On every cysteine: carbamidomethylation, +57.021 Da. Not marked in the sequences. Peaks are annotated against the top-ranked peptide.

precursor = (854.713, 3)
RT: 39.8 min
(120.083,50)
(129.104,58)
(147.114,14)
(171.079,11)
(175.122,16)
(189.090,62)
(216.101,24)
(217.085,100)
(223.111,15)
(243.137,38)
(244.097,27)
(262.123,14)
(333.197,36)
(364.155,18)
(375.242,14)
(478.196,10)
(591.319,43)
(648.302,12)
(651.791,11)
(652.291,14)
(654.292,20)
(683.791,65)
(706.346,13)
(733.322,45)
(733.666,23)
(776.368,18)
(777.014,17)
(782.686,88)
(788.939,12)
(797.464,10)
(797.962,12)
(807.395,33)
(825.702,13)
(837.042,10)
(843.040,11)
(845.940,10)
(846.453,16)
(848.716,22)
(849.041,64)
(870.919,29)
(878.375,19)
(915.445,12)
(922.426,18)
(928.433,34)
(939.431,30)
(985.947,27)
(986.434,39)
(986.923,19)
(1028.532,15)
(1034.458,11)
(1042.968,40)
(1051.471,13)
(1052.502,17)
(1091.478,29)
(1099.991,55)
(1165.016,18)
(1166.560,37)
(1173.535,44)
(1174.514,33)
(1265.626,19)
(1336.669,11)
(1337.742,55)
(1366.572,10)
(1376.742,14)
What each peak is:
b2+	217.085
y19+++	782.686
precursor-NH3+++	849.041
a2+	189.090
y18++	1099.991
imm(F)	120.083
y19++	1173.535
y5+	591.319
y17++	1042.968
internal-EI	243.137
y15++	928.433
y7+	807.395
y18-NH3++	1091.478
y14++	870.919
y16++	985.947
y18+++	733.666
precursor-H2O+++	848.716
b14++	878.375
b3+	364.155
y8+	922.426
y19-NH3++	1165.016
y1+	175.122
internal-FN	262.123
y3+	375.242
y20+++	825.702
y9+	1051.471
y6+	706.346
y17-NH3++	1034.458
b4+	478.196
Likeliest peptide: SEFNNDDFKREEEDTDSEISR
Confidence: 0.99
Formula: C104H156N30O46; Calculated mass: 2561.0790 Da; Residues the ladder does not order: F8-E12, S17-E18, I19-S20
Apparently also in the isolation window: NTGTAVNLYQSGDVDR, charge 2, m/z 855.42; its peaks: b2+ 216.101, y6+ 648.302, y7+ 776.368, y8+ 939.431, y10+ 1166.560, y11+ 1265.626, y12+ 1336.669

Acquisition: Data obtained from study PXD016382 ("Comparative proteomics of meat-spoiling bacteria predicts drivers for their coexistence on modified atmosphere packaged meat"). Sample conditions: material: bacterial cells; medium: meat simulation medium; time: exponential growth phase. The digesting enzyme was trypsin. Instrument: Q Exactive HF-X (fragmentation by HCD).